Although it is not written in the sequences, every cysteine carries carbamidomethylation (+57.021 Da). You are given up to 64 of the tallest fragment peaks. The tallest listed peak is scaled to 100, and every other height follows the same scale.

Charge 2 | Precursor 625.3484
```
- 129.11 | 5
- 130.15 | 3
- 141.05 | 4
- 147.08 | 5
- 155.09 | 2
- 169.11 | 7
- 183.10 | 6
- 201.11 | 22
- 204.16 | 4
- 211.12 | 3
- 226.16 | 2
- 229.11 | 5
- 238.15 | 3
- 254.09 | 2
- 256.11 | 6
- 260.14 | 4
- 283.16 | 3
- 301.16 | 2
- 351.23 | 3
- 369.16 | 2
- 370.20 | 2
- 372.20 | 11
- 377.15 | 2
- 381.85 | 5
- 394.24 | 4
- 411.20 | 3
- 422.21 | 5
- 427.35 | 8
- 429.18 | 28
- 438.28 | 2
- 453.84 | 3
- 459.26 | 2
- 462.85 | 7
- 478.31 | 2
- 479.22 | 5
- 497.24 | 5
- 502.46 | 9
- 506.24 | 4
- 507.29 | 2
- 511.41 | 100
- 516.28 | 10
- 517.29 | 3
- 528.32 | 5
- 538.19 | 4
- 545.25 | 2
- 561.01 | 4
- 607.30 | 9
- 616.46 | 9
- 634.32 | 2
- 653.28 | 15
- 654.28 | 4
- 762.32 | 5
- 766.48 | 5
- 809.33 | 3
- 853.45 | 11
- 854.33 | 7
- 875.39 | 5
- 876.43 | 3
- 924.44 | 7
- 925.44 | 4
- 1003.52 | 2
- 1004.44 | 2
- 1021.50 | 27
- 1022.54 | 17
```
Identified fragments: 511.41 [y10++], 1021.50 [y10], 201.11 [a2], 1022.54 [y10 isotope], 653.28 [y6], 853.45 [y8], 516.28 [y5], 616.46 [precursor-H2O++], 502.46 [y10-H2O++], 427.35 [y8++], 924.44 [y9], 854.33 [y8 isotope], 462.85 [y9++], 147.08 [y1], 229.11 [b2], 766.48 [y7], 129.11 [y1-H2O], 654.28 [y6 isotope], 925.44 [y9 isotope], 260.14 [y2], 211.12 [b2-H2O], 517.29 [y5 isotope], 369.16 [a4], 459.26 [y4], 1004.44 [y10-NH3], 1003.52 [y10-H2O]
Interpretation: EVPASLHGAQLK (prob. 99%)
Mods: none; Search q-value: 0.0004; Source protein: Obscurin (OBSCN, Q5VST9); Position in protein: 672-683; Observed mass: 1248.682 Da; Order not shown by the fragments: E1-V2, A9-Q10

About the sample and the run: Sample from Homo sapiens. Recorded for this sample: material: skeletal muscle biopsy; clinical group: healthy (no neuromuscular disorder); extract: whole tissue protein lysate, tryptic digest. Proteolysis: trypsin. Acquired on Orbitrap Fusion Lumos with HCD. Fragment tolerance: 0.5 m/z.